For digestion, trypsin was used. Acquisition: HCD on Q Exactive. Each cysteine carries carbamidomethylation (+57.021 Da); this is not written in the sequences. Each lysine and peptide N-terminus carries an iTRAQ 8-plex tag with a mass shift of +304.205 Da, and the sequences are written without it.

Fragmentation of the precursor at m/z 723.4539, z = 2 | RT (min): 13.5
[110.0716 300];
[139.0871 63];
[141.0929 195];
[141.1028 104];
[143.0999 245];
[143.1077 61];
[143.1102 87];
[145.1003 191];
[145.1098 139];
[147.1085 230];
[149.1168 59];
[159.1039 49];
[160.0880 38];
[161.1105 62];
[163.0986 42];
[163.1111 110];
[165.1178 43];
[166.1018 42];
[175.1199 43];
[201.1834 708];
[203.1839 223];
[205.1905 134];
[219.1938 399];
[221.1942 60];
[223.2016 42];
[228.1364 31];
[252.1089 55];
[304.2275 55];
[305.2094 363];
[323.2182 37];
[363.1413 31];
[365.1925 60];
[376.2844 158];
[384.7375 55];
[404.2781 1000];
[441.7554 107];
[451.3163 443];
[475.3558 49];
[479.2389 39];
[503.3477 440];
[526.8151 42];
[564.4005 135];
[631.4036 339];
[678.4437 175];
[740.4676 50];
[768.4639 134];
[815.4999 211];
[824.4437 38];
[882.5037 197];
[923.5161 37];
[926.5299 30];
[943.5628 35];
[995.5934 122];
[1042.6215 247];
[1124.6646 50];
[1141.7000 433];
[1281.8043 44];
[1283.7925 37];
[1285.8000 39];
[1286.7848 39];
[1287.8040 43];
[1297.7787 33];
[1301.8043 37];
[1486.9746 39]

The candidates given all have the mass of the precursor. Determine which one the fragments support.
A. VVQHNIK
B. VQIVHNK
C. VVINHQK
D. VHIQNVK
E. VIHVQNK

Answer: A

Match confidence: 0.99
Peak identities: {"110.07": "imm H", "252.11": "internal-HN", "305.21": "intact tag", "365.19": "internal-VQH", "376.28": "a1", "384.74": "b4(2+)", "404.28": "b1", "441.76": "b5(2+)", "451.32": "y1", "475.36": "a2", "503.35": "b2", "564.40": "y2", "631.40": "b3", "678.44": "y3", "740.47": "a4", "768.46": "b4", "815.50": "y4", "882.50": "b5", "926.53": "y5-NH3", "943.56": "y5", "995.59": "b6", "1042.62": "y6"}